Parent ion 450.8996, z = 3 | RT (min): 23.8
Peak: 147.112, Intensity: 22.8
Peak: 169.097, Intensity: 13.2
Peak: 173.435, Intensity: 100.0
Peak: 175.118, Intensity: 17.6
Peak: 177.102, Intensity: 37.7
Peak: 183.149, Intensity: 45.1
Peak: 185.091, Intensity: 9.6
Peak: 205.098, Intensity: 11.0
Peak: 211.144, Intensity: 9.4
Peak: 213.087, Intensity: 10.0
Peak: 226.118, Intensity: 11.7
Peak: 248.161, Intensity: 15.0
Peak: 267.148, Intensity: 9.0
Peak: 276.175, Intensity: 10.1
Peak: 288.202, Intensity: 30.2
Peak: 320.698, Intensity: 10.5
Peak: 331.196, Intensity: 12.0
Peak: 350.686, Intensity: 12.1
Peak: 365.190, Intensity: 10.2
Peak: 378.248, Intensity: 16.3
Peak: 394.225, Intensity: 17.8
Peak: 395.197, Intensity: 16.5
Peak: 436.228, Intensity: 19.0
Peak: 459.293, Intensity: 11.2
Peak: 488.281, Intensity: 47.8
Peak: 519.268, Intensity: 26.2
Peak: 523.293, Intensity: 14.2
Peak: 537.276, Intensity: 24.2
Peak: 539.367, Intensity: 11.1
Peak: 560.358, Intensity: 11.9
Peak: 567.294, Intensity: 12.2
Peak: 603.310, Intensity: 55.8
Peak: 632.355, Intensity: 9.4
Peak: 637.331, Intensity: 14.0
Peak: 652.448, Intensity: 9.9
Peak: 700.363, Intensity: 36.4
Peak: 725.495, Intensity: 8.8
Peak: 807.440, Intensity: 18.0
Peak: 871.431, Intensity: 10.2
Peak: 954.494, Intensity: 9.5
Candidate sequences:
1. KGFFSFNKM[+15.9949]TK (confidence 99%)
PTMs: oxidation on M9 | Elemental formula: C63H95N15O16S | Precursor error: -2.4 ppm | Intensity explained: 22% | Bonds covered: 7 of 10 | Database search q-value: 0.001 | Protein match: Cell shape-determining protein MreB (mreB2, Q18B05) | Taxon: Clostridioides difficile | Residues the ladder does not order: K1-F4
Peak labels: y1 147.112, b2-17 169.097, y2 248.161, y3-64 331.196, y3 395.197, y7(2+) 436.228, y4-64 459.293, y4 523.293, b5 567.294, y5 637.331, y7-64 807.440, y7 871.431
Likely co-fragmented peptide: AGVHATIPDAEIR (3+, m/z 450.58): y1 175.118, y2 288.202, y4 488.281, b6 537.276, y5 603.310, y6 700.363

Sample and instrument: The sample is from Clostridioides difficile 630. Recorded for this sample: strain: 630; material: cell lysate; extract: RNA-bait pull-down eluate (streptavidin beads). The proteins underwent trypsin digestion. Note that the data were acquired on Orbitrap Fusion with HCD fragmentation.